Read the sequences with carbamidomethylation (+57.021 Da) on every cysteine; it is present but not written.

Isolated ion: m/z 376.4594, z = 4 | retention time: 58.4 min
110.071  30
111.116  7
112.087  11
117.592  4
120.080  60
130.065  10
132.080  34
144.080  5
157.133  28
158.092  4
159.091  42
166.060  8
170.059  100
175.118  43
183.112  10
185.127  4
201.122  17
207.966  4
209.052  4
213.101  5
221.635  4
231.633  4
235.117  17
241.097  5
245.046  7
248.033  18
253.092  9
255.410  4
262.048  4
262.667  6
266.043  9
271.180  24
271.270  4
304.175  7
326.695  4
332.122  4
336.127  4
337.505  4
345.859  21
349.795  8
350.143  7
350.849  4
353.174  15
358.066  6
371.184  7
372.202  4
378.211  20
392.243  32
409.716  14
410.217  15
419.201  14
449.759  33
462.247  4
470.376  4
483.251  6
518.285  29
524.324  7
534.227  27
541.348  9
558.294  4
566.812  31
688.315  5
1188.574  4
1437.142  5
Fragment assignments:
175.12: y1 +R
541.35: y4 +PLR
271.18: y4++
392.24: y6++ +LE
449.76: y7++ +D
518.29: y8++ +H
345.86: y8+++
566.81: y9++ +P
378.21: y9+++
158.09: y1-NH3
524.32: y4-NH3
262.67: y4-NH3++
326.70: y5-H2O++
558.29: y9-NH3++
372.20: precursor-NH3++++
350.14: PHD internal
110.07: imm H
112.09: imm R-NH3
159.09: imm W
Leading candidate: WALPHDLEPLRR [99%]
Molecular formula: C69H107N21O17; Precursor mass error: -4.6 ppm; Backbone bonds with an ion: 6 of 11; Protein match: Putative Uroporphyrinogen III synthase HemD (NITMOv2_4528, A0A0K2GJX4); Residues: 176-187

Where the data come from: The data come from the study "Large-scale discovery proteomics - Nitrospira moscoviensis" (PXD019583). The origin of the sample is Nitrospira moscoviensis. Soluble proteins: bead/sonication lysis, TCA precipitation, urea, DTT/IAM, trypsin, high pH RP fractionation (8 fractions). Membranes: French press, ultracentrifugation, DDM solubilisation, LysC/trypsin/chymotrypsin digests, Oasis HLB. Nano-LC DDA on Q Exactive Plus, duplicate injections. Conditions of this sample: run type: fraction series; strain: M-1; genome: NZ_CP011801.1; material: cells; medium: NOB mineral salts medium with nitrite; setting: membrane bioreactor, steady state; extract: soluble protein fraction, high pH reversed-phase fractionated; fraction: high pH fraction 6. Peptides were generated by digestion with trypsin.